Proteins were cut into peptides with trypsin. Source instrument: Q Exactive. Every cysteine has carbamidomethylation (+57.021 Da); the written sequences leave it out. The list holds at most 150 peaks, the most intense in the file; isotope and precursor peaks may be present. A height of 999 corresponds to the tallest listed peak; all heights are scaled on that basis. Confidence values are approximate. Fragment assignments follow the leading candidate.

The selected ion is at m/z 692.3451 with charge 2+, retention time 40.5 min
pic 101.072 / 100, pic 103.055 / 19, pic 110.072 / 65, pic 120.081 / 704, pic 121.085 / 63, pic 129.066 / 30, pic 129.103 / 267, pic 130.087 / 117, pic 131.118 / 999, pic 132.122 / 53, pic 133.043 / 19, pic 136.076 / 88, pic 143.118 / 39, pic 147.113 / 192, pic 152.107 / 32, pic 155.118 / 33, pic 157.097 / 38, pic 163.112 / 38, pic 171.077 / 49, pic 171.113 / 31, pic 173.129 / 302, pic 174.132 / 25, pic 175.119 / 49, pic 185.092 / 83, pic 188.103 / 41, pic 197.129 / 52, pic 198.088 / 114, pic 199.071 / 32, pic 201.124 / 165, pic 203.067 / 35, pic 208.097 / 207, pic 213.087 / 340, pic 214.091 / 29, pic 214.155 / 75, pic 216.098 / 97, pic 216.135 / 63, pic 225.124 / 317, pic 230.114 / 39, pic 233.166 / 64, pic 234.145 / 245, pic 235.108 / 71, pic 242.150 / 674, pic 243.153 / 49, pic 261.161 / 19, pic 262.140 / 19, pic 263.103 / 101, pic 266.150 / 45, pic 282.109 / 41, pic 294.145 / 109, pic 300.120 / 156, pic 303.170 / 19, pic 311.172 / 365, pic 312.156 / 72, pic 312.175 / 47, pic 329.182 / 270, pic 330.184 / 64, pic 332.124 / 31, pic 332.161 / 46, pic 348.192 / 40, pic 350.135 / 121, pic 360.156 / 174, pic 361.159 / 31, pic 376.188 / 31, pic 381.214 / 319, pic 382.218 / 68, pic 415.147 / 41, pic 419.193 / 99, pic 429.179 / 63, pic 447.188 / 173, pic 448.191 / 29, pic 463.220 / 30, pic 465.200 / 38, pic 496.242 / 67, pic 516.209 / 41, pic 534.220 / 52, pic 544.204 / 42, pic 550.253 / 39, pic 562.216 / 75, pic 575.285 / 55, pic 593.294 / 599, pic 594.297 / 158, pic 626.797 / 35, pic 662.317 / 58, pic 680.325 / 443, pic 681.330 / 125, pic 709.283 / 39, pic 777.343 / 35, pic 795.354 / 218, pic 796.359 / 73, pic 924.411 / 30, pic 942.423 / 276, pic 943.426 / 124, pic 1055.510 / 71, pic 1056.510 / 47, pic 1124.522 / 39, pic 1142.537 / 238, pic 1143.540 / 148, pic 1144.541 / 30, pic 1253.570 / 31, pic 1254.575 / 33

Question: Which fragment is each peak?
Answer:
mz,ion
120.081,immonium F
242.150,b2
593.294,y5
680.325,y6
311.172,b3-18
213.087,int PD
381.214,y3
225.124,b2-17
173.129,int SL-28
942.423,y8
329.182,b3
129.103,y1-18
234.145,y2
1142.537,y10
795.354,y7
147.113,y1
360.156,int PDF
447.188,int FDSP
201.124,int SL
594.297,y5 isotope
300.120,int DSP
1143.540,y10 isotope
681.330,y6 isotope
943.426,y8 isotope
350.135,int FDS
130.087,y1-17
198.088,int QS-18
263.103,int FD
101.072,immonium Q
216.098,int QS
185.092,int SP
214.155,a2
796.359,y7 isotope
312.156,b3-17
235.108,int FS
1055.510,y9
382.218,y3 isotope
496.242,y4
330.184,int SLF-18
233.166,int LF-28
216.135,y2-18
121.085,immonium F isotope
662.317,y6-18
575.285,y5-18
243.153,b2 isotope
312.175,b3-18 isotope
1056.510,y9 isotope
282.109,int DSP-18
188.103,int QS-28
415.147,int DSPD
348.192,int SLF
1124.522,y10-18
157.097,int SP-28
777.343,y7-18
626.797,y11-18^2+
203.067,int DS
1254.575,y11-17 isotope
361.159,int PDF isotope
1253.570,y11-17
332.124,int FDS-18
376.188,int LFD
924.411,y8-18
463.220,int SLFD
1144.541,y10 2nd isotope
214.091,int PD isotope
448.191,int FDSP isotope
174.132,int SL-28 isotope
261.161,int LF

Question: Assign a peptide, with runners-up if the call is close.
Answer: LQSLFDSPDFSK - very high

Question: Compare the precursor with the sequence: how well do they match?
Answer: The theoretical value, m/z 692.3432, yields a relative error of +2.8 ppm.

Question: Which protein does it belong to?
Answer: Serpin family F member 1 (SERPINF1, A0A9L0TIY3), residues 343 to 354 (not unique: other genes encoding it, 1).

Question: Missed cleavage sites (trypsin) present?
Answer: The peptide contains none.

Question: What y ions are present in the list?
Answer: y1, y2, y3, y4, y5, y6, y7, y8, y9 and y10.